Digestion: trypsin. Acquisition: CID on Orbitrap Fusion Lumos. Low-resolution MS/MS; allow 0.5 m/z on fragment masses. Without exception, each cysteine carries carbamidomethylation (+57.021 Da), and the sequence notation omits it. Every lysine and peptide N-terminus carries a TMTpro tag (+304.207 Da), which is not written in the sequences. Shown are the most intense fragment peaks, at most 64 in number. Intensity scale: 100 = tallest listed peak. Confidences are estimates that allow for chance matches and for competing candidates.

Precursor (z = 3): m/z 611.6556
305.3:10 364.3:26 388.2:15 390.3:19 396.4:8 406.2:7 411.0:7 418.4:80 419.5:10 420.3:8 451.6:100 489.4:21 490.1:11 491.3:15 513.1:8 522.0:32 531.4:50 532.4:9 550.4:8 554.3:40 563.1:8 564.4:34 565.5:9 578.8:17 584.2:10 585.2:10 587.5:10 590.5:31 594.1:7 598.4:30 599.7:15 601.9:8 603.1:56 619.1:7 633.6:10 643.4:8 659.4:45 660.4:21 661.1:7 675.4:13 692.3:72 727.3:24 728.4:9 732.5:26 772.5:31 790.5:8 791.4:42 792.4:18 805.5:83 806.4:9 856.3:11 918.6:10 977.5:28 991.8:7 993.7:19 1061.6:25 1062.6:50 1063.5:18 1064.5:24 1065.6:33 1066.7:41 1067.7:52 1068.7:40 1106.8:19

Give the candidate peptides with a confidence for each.
NLQMWEEM(+15.99)K
Probability correct: 0.99
Close rivals: none close

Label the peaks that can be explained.
451.6 -> y1, 598.4 -> y2, 727.3 -> y3, 364.3 -> y3²⁺, 856.3 -> y4, 522.0 -> y5²⁺, 587.5 -> y6²⁺, 791.4 -> b4, 396.4 -> b4²⁺, 977.5 -> b5, 489.4 -> b5²⁺, 554.3 -> b6²⁺, 643.4 -> b3-NH3, 728.4 -> y3 isotope, 792.4 -> b4 isotope